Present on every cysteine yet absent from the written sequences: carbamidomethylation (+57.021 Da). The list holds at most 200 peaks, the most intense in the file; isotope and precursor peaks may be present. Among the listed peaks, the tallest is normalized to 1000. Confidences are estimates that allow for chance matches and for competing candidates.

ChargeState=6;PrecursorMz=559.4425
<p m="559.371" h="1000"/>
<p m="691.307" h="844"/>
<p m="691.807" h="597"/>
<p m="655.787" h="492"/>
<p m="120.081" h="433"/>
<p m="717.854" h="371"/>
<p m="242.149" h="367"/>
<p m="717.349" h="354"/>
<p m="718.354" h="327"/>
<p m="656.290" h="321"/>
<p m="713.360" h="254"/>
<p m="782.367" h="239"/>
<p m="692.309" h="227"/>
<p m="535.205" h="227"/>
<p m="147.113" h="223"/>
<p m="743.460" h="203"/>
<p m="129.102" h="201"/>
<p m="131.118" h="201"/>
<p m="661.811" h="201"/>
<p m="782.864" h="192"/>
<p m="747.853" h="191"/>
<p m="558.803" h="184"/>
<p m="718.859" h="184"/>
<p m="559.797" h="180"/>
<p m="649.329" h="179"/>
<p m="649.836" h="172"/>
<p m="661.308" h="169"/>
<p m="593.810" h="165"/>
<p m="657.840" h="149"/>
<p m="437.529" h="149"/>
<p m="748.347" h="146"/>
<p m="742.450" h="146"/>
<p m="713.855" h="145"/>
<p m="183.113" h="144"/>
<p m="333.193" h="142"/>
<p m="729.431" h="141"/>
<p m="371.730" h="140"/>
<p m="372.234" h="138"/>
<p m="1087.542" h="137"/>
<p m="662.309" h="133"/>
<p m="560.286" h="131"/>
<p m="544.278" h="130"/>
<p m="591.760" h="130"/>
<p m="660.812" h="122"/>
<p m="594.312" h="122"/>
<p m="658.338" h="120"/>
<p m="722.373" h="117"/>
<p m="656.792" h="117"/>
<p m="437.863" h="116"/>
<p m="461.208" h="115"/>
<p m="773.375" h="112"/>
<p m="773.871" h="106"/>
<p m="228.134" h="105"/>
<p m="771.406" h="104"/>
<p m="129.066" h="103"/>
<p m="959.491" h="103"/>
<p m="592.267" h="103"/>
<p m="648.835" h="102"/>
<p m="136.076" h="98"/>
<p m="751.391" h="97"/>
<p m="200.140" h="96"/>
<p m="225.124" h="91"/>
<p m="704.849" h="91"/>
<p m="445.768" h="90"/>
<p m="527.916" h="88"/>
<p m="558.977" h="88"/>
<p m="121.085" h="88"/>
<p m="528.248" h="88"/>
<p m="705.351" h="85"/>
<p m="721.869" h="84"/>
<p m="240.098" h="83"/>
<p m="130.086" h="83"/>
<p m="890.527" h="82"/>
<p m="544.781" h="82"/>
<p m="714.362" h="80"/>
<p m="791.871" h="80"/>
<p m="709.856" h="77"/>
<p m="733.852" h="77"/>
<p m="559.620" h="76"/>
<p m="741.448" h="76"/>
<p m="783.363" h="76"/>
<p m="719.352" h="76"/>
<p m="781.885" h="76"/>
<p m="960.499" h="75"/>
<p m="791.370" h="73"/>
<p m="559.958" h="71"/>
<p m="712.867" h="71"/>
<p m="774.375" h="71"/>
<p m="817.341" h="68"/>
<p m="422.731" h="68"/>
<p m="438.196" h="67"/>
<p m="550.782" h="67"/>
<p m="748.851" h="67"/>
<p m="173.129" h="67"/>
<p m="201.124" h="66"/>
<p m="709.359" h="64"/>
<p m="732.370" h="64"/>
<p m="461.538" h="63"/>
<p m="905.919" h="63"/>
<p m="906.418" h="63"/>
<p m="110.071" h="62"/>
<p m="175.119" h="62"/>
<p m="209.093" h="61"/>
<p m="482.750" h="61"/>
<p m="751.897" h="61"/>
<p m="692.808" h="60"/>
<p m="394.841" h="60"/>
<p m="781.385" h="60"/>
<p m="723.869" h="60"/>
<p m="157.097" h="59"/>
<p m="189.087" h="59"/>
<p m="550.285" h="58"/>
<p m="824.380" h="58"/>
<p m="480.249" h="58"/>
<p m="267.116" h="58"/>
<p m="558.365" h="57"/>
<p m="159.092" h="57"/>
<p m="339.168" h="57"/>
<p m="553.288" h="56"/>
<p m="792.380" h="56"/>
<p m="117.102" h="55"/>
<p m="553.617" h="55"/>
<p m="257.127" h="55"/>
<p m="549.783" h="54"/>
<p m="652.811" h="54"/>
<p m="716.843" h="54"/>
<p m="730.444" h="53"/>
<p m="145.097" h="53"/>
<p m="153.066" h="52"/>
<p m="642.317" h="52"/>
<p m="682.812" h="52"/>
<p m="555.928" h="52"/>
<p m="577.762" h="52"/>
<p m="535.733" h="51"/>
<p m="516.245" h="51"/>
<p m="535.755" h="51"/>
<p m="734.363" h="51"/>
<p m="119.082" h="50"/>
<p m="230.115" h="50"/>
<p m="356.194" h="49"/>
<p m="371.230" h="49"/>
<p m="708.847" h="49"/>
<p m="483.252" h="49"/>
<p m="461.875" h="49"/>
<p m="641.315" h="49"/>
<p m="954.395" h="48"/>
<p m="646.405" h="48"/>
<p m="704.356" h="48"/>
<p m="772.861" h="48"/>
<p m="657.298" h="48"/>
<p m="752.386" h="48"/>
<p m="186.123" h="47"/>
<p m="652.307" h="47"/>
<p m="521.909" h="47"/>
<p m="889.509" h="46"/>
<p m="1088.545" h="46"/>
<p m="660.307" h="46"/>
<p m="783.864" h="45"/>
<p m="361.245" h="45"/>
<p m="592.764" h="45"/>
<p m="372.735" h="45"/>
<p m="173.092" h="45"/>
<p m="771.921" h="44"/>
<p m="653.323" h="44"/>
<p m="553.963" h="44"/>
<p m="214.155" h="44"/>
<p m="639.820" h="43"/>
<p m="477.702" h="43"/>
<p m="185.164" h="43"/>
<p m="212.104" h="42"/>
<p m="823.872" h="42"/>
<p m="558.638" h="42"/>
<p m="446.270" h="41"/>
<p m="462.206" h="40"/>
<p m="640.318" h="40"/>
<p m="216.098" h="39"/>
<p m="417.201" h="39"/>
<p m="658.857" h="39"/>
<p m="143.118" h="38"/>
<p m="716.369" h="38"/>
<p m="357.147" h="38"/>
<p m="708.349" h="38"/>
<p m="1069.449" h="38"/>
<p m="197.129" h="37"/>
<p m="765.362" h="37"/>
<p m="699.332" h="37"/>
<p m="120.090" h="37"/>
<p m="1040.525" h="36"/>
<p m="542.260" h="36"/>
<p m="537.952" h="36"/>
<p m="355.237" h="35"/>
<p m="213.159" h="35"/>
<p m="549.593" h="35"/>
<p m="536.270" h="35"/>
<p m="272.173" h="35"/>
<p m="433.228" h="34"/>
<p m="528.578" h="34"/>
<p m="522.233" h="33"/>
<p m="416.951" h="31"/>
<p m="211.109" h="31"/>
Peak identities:
691.31	b11^2+
691.81	b11^2+ M+1
655.79	b10^2+
242.15	int IQ
656.29	b10^2+ M+1
713.36	y12-NH3^2+
782.37	b13-H2O^2+
692.31	b11^2+ M+2
147.11	y1
129.10	y1-H2O
782.86	b13-H2O^2+ M+1
747.85	b12^2+
649.33	y11-NH3^2+
649.84	y11-NH3^2+ M+1
593.81	y10^2+
657.84	y11^2+
437.53	b10^3+
713.86	y12-NH3^2+ M+1
183.11	int LS-H2O
729.43	y6
1087.54	y9
544.28	y9^2+
591.76	b9^2+
594.31	y10^2+ M+1
658.34	y11^2+ M+1
722.37	y12^2+ M+1
656.79	b10^2+ M+2
437.86	b10^3+ M+1
461.21	b11^3+
228.13	int QV
771.41	y13^2+
959.49	y8
592.27	b9^2+ M+1
648.84	y11-H2O^2+
136.08	imm. Y
200.14	int QV-CO
527.92	b13^3+
528.25	b13^3+ M+1
721.87	y12^2+
130.09	y1-NH3
544.78	y9^2+ M+1
714.36	y12-NH3^2+ M+2
791.87	b13^2+ M+1
783.36	b13-H2O^2+ M+2
960.50	y8 M+1
791.37	b13^2+
712.87	y12-H2O^2+
817.34	b6
422.73	y7^2+
438.20	b10^3+ M+2
173.13	int LS-CO
201.12	int LS
461.54	b11^3+ M+1
905.92	b15^2+
906.42	b15^2+ M+1
110.07	imm. H
692.81	b11^2+ M+3
394.84	b9^3+
189.09	int ST
480.25	y8^2+
230.12	int TQ
356.19	int QVQ
371.23	y3-NH3
461.88	b11^3+ M+2
954.40	b7
657.30	b10^2+ M+3
1088.55	y9 M+1
783.86	b13-H2O^2+ M+3
592.76	b9^2+ M+2
214.16	int IQ-CO
477.70	b7^2+
212.10	int TQ-H2O
462.21	b11^3+ M+3
357.15	b8^3+
528.58	b13^3+ M+2
Candidate: RHCAYEHDIQALSTQVQQVQDDGQRLQK [0.99]
Mods: only the fixed ones
Elemental formula: C139H223N47O48S
Calculated mass: 3350.6174 Da
Cleavages seen: 17 of 27
Taxon: Mus musculus
Measured neutral mass: 3350.611 Da
Order taken from the database: R1-E6, T14-Q15, G23-Q27

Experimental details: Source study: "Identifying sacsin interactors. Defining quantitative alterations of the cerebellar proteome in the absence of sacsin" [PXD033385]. Species listed for the study: Homo sapiens and Mus musculus. Conditions of this sample: strain: C57BL/6; material: cerebellum; genotype: wild type; extract: whole tissue lysate (8 M urea); method: Orbitrap Exploris 480. The digesting enzyme was trypsin. Frag. method: HCD.